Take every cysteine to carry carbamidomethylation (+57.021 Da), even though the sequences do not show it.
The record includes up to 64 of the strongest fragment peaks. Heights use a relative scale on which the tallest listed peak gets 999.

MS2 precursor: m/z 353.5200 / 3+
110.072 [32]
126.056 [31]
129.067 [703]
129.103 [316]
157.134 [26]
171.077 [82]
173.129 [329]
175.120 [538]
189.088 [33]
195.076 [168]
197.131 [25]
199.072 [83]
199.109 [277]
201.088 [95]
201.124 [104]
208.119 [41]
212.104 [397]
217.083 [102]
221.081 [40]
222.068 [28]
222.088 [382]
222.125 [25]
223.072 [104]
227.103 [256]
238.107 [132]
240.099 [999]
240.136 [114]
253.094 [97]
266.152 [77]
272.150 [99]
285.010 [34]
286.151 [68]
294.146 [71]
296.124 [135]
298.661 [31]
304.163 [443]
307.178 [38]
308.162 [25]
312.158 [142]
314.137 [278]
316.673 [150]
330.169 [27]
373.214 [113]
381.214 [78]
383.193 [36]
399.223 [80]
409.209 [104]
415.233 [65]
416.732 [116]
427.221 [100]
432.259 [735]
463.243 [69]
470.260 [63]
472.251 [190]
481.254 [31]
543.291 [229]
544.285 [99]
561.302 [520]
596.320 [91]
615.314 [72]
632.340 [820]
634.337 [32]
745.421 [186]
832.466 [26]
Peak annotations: 632.340 y5, 432.259 y3, 175.120 y1, 561.302 y4, 304.163 y2, 173.129 int(SL-CO), 314.137 b3, 199.109 a2, 227.103 b2, 543.291 y4-H2O, 472.251 y8-H2O^2, 745.421 y6, 316.673 y5^2, 312.158 int(ESL-H2O), 296.124 b3-H2O, 416.732 y7^2, 373.214 y6^2, 201.124 int(SL), 409.209 b4-H2O, 217.083 int(ES), 427.221 b4, 272.150 y4-H2O^2, 201.088 int(AE), 199.072 int(ES-H2O), 399.223 a4, 615.314 y5-NH3, 286.151 y2-H2O, 415.233 y3-NH3, 208.119 y3-NH3^2, 189.088 int(ES-CO), 481.254 y8^2, 330.169 int(ESL), 308.162 y5-NH3^2
What it could be:
1. PESLAEKER (90%)
Molecular formula: C44H75N13O17
Matched intensity: 60%
Measured neutral mass: 1057.538 Da
Order not fixed by the main ion series: none

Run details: Biological source: Homo sapiens. The peptide ions were fragmented by HCD.